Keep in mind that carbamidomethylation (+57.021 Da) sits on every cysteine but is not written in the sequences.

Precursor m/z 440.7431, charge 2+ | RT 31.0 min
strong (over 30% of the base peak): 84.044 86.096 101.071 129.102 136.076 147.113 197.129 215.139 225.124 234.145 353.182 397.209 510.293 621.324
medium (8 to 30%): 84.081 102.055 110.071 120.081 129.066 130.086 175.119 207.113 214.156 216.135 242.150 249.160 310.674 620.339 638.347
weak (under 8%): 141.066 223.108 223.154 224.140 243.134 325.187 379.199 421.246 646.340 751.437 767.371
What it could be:
1. ELQLYSK (firm, 99%)
Formula: C40H65N9O13; Calculated mass: 879.4702 Da; Error: +1.7 ppm; Intensity explained: 80%; Cleavages seen: 6 of 6; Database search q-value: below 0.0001; Protein: Myosin-D (Q9XYF6); Location: 504-510
Annotation: [(147.11, "y1"), (234.15, "y2"), (397.21, "y3"), (510.29, "y4"), (638.35, "y5"), (751.44, "y6"), (243.13, "b2"), (129.10, "y1-H2O"), (130.09, "y1-NH3"), (216.14, "y2-H2O"), (379.20, "y3-H2O"), (620.34, "y5-H2O"), (621.32, "y5-NH3"), (310.67, "y5-H2O^2+"), (225.12, "b2-H2O"), (353.18, "b3-H2O"), (102.06, "a1"), (215.14, "a2"), (214.16, "int(LQ-CO)"), (242.15, "int(LQ)"), (84.04, "imm. E-H2O"), (84.08, "imm. K-NH3"), (86.10, "imm. L/I"), (101.07, "imm. Q"), (136.08, "imm. Y")]

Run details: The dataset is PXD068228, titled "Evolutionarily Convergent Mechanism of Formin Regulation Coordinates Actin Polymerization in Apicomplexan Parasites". The sample derives from Toxoplasma gondii ME49. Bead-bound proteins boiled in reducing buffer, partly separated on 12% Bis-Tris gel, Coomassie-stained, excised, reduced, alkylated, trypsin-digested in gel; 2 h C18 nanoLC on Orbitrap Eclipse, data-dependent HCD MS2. The sample: strain: ME49; extract: in-gel tryptic digest. Protein cleavage by trypsin. Mass spectrometer: Orbitrap Eclipse.